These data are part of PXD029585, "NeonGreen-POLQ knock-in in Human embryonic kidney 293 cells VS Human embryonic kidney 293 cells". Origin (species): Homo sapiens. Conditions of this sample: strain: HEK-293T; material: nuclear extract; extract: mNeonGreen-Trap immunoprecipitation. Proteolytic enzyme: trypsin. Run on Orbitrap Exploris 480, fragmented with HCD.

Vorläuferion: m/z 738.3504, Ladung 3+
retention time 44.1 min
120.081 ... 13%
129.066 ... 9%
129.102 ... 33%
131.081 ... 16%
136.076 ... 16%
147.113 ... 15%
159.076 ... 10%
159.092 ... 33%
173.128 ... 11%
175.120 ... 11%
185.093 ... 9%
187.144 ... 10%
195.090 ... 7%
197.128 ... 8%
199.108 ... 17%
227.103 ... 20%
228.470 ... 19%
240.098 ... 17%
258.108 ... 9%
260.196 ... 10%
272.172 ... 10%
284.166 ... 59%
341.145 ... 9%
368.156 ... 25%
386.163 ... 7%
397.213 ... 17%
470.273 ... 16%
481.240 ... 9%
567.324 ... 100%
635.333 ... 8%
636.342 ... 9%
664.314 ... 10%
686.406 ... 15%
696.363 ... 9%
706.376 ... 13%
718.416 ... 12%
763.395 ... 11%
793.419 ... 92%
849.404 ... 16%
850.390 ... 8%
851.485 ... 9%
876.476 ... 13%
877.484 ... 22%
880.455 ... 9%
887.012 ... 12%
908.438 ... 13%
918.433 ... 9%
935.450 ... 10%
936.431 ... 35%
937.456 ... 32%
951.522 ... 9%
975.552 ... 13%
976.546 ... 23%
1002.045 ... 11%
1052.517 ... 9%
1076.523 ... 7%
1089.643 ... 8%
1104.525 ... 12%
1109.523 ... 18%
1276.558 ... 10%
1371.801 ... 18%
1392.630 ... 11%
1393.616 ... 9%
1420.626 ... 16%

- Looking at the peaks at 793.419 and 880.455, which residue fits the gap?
  The spacing of 87.036 matches serine (S), whose residue mass is 87.032.

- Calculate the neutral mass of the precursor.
  Multiplying (m/z − 1.00728) by 3 gives a neutral mass of 2212.029 Da.

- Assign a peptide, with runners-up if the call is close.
  SAWYRGQSPAGDGSPEPPTPR
Probability: 99%
Also possible: none found

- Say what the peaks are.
  567.32: y5
793.42: y7
284.17: y5++
936.43: b8
159.09: immonium W
227.10: internal-PE
1109.52: y11
397.21: y7++
199.11: internal-PT
131.08: a2
849.40: b7
470.27: y4
136.08: immonium Y
1420.63: b14
908.44: a8
1104.53: b10
175.12: y1
1392.63: a14
272.17: y2
159.08: b2
1276.56: b12
664.31: b5
918.43: b8-H2O
696.36: y6
341.15: internal-PAGD
185.09: internal-SP
1052.52: y10
129.07: internal-AG
880.46: y8
1076.52: a10
Another precursor seems to contribute: EQQIVIQSSGGLSK [z=2] - y1 147.11, b2 258.11, y7 635.33, y8 763.40, y9 876.48, y10 975.55